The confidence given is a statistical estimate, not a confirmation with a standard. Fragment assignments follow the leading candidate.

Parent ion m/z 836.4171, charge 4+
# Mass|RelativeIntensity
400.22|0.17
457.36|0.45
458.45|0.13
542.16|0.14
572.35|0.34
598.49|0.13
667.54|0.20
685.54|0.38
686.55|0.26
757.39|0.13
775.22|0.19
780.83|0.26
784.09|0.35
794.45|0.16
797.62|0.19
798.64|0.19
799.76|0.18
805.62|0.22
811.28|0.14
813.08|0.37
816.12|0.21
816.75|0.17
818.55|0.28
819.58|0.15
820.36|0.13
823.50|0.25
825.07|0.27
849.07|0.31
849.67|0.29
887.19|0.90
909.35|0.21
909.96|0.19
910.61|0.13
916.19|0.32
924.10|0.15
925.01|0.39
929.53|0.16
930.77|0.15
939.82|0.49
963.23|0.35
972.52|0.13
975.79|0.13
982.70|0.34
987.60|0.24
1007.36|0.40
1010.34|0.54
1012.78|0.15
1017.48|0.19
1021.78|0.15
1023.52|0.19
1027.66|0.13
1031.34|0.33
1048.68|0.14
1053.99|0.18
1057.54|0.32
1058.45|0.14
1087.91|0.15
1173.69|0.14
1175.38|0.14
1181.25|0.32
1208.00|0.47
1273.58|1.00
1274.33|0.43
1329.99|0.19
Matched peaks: y(3) +PQR (400.22), y(4) +G (457.36), y(5) +D (572.35), y(6) +L (685.54), y(7) +I (798.64), y(8) +M (929.53), y(9) +Q (1057.54), y(25)+++ (916.19), y(26)+++ +A (939.82), b(6) (598.49), b(10) (1023.52), b(19)++ (1007.36), b(23)++ (1208.00), b(24)++ +M (1273.58), b(25)++ +I (1329.99), b(20)-H2O++ (1048.68), a(7) or y(6)-H2O (667.54), y(4) M+1 (458.45), y(9) M+1 (1058.45)
Matches:
1. ALNDLAPIQSGIM[Oxidation]TTVHAYTGDQMILDGPQR - 85%
Modified residues: oxidation on M13
Elemental formula: C143H232N40O48S2

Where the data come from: Protein cleavage by trypsin. The peptide ions were fragmented by CID. MS2 resolution: low (0.5 m/z tolerance).